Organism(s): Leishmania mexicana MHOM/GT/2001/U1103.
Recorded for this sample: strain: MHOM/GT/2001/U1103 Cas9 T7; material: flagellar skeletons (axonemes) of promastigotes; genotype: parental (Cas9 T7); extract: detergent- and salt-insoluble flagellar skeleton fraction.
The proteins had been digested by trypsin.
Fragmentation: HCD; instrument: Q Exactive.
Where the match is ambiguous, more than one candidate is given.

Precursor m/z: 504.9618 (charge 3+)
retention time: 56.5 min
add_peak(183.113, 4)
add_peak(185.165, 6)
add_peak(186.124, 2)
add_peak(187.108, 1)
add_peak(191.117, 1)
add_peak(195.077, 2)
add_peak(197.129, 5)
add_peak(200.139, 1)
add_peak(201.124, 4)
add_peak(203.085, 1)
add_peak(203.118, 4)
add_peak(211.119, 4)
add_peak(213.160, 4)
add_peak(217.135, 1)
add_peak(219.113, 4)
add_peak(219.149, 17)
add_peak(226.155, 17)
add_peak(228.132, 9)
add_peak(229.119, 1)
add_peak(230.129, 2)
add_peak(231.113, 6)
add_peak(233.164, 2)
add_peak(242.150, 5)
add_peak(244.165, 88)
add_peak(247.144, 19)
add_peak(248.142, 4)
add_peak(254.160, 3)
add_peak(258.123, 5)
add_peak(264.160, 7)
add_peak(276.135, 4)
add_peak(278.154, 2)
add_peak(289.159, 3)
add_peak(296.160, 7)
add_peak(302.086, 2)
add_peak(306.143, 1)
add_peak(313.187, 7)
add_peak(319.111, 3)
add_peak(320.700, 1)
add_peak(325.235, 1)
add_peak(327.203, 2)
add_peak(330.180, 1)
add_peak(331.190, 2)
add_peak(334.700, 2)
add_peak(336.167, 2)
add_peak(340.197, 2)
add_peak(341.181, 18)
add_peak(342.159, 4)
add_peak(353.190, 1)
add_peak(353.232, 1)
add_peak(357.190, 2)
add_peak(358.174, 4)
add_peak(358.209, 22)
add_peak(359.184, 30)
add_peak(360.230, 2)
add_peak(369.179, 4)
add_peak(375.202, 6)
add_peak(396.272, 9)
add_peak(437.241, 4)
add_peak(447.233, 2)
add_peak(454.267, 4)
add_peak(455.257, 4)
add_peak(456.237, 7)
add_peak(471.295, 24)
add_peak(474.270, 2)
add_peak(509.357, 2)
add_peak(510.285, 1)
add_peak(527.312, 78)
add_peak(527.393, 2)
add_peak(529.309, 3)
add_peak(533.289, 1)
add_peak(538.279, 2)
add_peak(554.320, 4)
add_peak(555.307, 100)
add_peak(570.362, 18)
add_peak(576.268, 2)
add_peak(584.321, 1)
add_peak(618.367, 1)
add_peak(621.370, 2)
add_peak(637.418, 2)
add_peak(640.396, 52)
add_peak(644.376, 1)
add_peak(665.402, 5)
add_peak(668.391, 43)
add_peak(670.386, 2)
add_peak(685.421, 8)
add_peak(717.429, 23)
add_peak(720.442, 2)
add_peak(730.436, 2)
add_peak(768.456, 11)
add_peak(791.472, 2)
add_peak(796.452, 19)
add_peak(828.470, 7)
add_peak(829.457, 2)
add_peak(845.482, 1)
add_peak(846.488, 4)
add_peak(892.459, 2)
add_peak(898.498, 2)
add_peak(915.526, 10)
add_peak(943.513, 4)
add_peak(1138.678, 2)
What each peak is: 185.165 is int. VI-CO, 197.129 is int. PV, 200.139 is int. LN-CO, 203.085 is b2, 213.160 is int. VI, 219.149 is int. FV-CO, 226.155 is y2-H2O, 228.132 is int. LN, 242.150 is int. IQ, 244.165 is y2, 247.144 is int. FV, 248.142 is int. QF-CO, 254.160 is int. RP, 276.135 is int. QF, 278.154 is b5^2+, 327.203 is int. VLN, 331.190 is a3, 334.700 is b6^2+, 340.197 is y3-H2O, 341.181 is b3-H2O, 342.159 is b3-NH3, 353.232 is int. RPV, 358.209 is y3, 359.184 is b3, 360.230 is int. FVL, 375.202 is int. QFV, 454.267 is y4-NH3, 456.237 is b4, 471.295 is y4, 474.270 is int. FVLN, 527.312 is a5, 538.279 is b5-NH3, 555.307 is b5, 570.362 is y5, 640.396 is a6, 668.391 is b6, 717.429 is y6, 768.456 is a7, 796.452 is b7, 828.470 is y7-NH3, 845.482 is y7, 915.526 is a8, 943.513 is b8
Leading candidate: MARPVIQFVLNPK
Posterior probability: 99%
Mods: none
Chemical formula: C70H117N19O16S
Calculated monoisotopic mass: 1511.8646 Da
Share of listed intensity explained: 81%
Backbone bonds with an ion: 10 of 12
Neutral mass: 1511.864 Da
Stretches of unproven order: M1-A2, P12-K13